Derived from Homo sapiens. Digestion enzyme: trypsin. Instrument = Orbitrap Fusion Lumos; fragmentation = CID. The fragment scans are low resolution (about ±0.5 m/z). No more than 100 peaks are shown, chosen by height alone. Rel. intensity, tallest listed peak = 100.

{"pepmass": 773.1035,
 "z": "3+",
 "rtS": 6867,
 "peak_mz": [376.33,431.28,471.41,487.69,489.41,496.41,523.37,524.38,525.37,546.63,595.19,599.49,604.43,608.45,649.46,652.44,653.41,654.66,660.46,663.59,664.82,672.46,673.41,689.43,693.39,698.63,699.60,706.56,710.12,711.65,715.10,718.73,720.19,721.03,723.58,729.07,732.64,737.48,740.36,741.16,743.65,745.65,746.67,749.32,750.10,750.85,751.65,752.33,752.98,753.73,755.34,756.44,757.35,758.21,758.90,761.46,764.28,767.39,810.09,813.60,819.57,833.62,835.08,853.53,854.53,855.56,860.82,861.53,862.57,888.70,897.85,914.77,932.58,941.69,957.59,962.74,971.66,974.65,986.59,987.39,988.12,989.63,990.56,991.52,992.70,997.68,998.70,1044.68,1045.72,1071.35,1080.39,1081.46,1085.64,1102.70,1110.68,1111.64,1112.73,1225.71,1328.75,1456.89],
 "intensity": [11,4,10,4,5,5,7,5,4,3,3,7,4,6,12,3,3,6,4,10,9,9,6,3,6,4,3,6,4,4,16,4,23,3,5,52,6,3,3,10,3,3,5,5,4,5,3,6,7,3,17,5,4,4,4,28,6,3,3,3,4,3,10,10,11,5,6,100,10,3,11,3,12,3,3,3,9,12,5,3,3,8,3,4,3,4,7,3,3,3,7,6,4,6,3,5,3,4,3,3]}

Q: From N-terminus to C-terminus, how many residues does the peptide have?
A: 17 amino acid residues.

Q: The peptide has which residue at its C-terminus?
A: Lysine (K).

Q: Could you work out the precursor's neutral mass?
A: The expression (m/z − 1.00728) × 3 evaluates to 2316.289 Da.

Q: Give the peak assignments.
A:
y1 +K[+229.1629]: 376.33
y2 +L: 489.41
y3 +C[+57.0215]: 649.46
y5 +PD: 861.53
y6 +L: 974.65
y7 +Q: 1102.70
y9 +PE: 1328.75
b4: 599.49
b6 +GY: 819.57
b7 +L: 932.58
b8 +G: 989.63
b11 2+ +PEQ: 672.46
b12 +L: 1456.89
b12 2+: 729.07
b14 2+ +PD: 835.08
y2-H2O: 471.41
y6-NH3: 957.59
y7-NH3: 1085.64
y11-H2O 2+: 741.16
b11-H2O 2+: 663.59
b16 2+ or b8-H2O: 971.66
y5 13C: 862.57
b8 13C: 990.56

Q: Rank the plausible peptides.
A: AAVK[+229.1629]GYLGPEQLPDC[+57.0215]LK[+229.1629]
Probability correct: 99%
Not ruled out: none